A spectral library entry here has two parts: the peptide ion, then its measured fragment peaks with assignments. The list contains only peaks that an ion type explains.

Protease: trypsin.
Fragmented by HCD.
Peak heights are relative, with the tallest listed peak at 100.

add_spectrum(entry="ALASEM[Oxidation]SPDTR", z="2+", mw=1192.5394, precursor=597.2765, mzs=[131.082, 157.134, 159.077, 175.119, 185.129, 189.088, 217.083, 256.165, 276.167, 471.222, 488.247, 557.268, 575.280, 658.317, 722.315, 787.358, 851.356, 874.389, 938.389, 945.429, 991.423, 1009.427], intensities=[5.2, 100.0, 6.9, 12.7, 84.3, 5.4, 6.0, 13.8, 69.7, 4.5, 27.6, 6.4, 30.8, 14.5, 27.8, 16.0, 14.6, 36.6, 35.6, 42.1, 7.1, 38.9], ann=["internal AS-CO", "a2", "internal AS", "y1", "b2", "internal SE-CO", "internal SE", "b3", "y2", "y4-NH3", "y4", "y5-H2O", "y5", "y6-CH4SO", "y6", "y7-CH4SO", "y7", "y8-CH4SO", "y8", "y9-CH4SO", "y9-H2O", "y9"])
Estimated confidence: 99%

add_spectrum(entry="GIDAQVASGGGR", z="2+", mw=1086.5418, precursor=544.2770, mzs=[143.118, 159.077, 171.113, 175.119, 187.072, 200.104, 286.141, 315.131, 346.186, 357.176, 433.216, 504.254, 603.323, 714.356, 731.381, 802.415, 917.448], intensities=[95.3, 14.4, 41.5, 19.7, 17.6, 10.9, 50.1, 14.5, 11.6, 14.0, 29.6, 100.0, 74.7, 13.9, 35.5, 23.9, 46.9], ann=["a2", "internal AS", "b2", "y1", "internal DA", "internal AQ", "b3", "internal DAQ", "y4", "b4", "y5", "y6", "y7", "y8-NH3", "y8", "y9", "y10"])
Estimated confidence: 99%